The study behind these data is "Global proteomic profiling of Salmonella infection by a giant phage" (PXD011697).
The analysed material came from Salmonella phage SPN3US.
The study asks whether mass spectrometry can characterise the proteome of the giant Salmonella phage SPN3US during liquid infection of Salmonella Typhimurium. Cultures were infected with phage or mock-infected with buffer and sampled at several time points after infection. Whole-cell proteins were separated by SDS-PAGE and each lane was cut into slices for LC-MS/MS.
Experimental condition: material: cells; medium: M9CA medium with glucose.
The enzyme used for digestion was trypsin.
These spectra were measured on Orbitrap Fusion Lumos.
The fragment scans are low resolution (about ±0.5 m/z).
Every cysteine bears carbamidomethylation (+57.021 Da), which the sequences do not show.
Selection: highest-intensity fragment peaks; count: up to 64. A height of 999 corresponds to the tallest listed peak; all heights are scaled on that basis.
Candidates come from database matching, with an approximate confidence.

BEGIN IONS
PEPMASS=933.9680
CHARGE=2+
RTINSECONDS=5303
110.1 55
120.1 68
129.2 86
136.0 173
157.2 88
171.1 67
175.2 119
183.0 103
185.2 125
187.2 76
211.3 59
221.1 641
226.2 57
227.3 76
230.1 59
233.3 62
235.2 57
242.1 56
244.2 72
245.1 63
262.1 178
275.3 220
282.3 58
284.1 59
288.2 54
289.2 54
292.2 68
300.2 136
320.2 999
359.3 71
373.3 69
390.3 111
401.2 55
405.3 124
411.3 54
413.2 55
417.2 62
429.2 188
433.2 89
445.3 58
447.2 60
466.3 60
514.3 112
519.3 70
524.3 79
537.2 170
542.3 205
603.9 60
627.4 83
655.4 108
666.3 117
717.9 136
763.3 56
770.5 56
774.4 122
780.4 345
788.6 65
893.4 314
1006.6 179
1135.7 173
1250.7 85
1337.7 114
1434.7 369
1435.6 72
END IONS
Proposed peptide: YGVLPSDELINEFQSR (0.99)
Modified residues: none; Error: +2.9 ppm; Matched intensity: 61%; Bond coverage: 14 of 15; Protein: Putative SMC domain-containing protein (SPN3US_0186, G5DES9); Species: Salmonella phage; Residues whose order the peaks leave open: Y1-G2
Interpreted peaks:
320.2	b3+
221.1	b2+
1434.7	y12+
780.4	y6+
893.4	y7+
1006.6	y8+
262.1	y2+
1135.7	y9+
537.2	y4+
717.9	y12++
405.3	a4+
774.4	y13++
175.2	y1+
666.3	y5+
1337.7	y11+
390.3	y3+
433.2	b4+
157.2	y1-H2O+
1250.7	y10+
1435.6	y12+ isotope
244.2	y2-H2O+
519.3	y4-H2O+
373.3	y3-NH3+
120.1	immonium F
292.2	a3+
763.3	y6-NH3+